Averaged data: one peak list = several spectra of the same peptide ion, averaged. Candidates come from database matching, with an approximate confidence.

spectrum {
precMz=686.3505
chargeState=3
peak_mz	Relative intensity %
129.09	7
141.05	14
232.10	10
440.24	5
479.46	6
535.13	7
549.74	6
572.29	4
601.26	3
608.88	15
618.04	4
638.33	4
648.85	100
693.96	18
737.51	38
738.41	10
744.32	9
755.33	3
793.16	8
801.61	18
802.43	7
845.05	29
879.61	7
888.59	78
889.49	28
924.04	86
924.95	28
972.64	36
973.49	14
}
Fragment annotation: {"232.10": "y2", "744.32": "y7", "608.88": "y11^2", "693.96": "y13^2", "737.51": "y14^2", "801.61": "y15^2", "845.05": "y16^2", "888.59": "y17^2", "924.04": "y18^2", "972.64": "y19^2", "879.61": "y17-H2O^2"}
Match: IPASSQSAVTSQRPASQEGR
P(correct): 99%
Modifications: none
Backbone bonds with an ion: 10 of 19
Order taken from the database: A8-V9, T10-R13, P14-E18, G19-R20

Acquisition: The biological material was derived from Zea mays. Peptides were fragmented with HCD. Expect fragment mass errors of up to 0.5 m/z.